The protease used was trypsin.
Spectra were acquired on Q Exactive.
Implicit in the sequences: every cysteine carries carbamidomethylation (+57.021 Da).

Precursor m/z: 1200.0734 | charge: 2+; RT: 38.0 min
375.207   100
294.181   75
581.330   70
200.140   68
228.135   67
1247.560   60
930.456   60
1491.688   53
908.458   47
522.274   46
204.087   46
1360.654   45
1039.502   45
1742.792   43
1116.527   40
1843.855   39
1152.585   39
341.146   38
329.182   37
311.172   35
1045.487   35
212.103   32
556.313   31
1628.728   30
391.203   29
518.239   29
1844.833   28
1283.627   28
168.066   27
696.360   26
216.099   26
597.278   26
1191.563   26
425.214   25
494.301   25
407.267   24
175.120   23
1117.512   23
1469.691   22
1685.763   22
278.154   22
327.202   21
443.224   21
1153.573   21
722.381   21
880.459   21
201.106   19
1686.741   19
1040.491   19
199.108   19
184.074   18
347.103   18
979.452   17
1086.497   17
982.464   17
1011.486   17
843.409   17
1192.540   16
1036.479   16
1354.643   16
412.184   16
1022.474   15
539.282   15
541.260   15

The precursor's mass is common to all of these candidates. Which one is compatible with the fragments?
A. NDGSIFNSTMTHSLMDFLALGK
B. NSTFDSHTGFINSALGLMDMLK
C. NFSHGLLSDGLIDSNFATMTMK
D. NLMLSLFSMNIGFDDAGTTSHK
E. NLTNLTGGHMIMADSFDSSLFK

The peptide is NLTNLTGGHMIMADSFDSSLFK (E). Matched b and y ion counts: 0 for A, 0 for B, 1 for C, 2 for D and 25 for E.

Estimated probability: 0.99
Interpreted peaks: 200.140 (a2+), 216.099 (internal TN), 228.135 (b2+), 294.181 (y2+), 311.172 (b3-H2O+), 329.182 (b3+), 407.267 (y3+), 425.214 (b4-H2O+), 443.224 (b4+), 494.301 (y4+), 539.282 (b5-NH3+), 556.313 (b5+), 581.330 (y5+), 696.360 (y6+), 880.459 (a9+), 908.458 (b9+), 930.456 (y8+), 1022.474 (b10-NH3+), 1039.502 (b10+), 1045.487 (y9+), 1086.497 (y20++), 1116.527 (y10+), 1152.585 (b11+), 1191.563 (precursor-NH3++), 1247.560 (y11+), 1283.627 (b12+), 1360.654 (y12+), 1469.691 (b14+), 1491.688 (y13+), 1628.728 (y14+), 1685.763 (y15+), 1742.792 (y16+), 1843.855 (y17+)